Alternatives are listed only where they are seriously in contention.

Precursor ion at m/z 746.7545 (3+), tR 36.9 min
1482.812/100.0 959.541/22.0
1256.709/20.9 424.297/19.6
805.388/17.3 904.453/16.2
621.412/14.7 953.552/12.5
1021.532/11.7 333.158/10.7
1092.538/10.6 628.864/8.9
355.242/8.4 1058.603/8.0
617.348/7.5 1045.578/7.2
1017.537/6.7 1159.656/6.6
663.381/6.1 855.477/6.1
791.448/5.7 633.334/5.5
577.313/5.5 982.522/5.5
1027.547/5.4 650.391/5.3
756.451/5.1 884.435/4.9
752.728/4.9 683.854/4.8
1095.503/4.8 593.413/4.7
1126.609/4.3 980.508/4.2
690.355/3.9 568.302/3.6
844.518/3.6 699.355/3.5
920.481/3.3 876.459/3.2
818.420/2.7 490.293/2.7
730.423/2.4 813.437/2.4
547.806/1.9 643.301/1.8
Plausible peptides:
1. (cam)-FQPVKVPEPTVDETIQILK (70%)
2. anything else (30%)
Ions assigned: 333.158 b2, 628.864 y11++, 650.391 internal PVKVPE, 756.451 b6, 791.448 y14++, 844.518 y7, 855.477 y15++, 953.552 y17++, 959.541 y8, 982.522 b8, 1058.603 y9, 1159.656 y10, 1256.709 y11, 1482.812 y13

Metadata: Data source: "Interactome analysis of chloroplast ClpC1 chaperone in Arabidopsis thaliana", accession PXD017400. The analysed material came from Arabidopsis thaliana. Experimental condition: material: rosette leaf, StrepTactin affinity eluate. The protease here was trypsin. Measured on Q Exactive.